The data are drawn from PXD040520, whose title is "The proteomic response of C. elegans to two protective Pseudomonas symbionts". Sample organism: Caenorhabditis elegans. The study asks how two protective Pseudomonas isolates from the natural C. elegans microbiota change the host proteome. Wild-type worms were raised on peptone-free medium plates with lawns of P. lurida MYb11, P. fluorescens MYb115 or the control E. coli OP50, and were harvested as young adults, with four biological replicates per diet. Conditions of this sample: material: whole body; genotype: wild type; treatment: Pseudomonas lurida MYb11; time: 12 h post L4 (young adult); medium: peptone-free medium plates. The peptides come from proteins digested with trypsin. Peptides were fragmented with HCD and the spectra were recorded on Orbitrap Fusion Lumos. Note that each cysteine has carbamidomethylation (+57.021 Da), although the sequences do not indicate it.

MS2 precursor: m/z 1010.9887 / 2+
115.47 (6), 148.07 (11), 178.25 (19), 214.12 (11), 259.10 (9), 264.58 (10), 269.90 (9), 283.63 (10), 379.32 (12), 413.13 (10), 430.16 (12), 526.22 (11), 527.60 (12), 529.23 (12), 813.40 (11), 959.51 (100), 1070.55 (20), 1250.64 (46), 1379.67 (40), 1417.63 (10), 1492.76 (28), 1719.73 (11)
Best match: VNGEEIEYQPESEIEKK (90%)
Modifications: none; Chemical formula: C87H137N21O34; Calculated monoisotopic mass: 2019.9637 Da; Precursor mass error: -0.4 ppm; Matched intensity: 66%; Bond coverage: 5 of 16; Protein match: Vitellogenin-6 (vit-6, P18948); Location: 1419-1435; Precursor neutral mass: 2019.963 Da
Marked peaks: 959.51 [y8] | 1250.64 [y10] | 1379.67 [y11] | 1492.76 [y12] | 1070.55 [y9-NH3] | 529.23 [b5] | 430.16 [int NGEE] | 214.12 [b2] | 259.10 [int EE]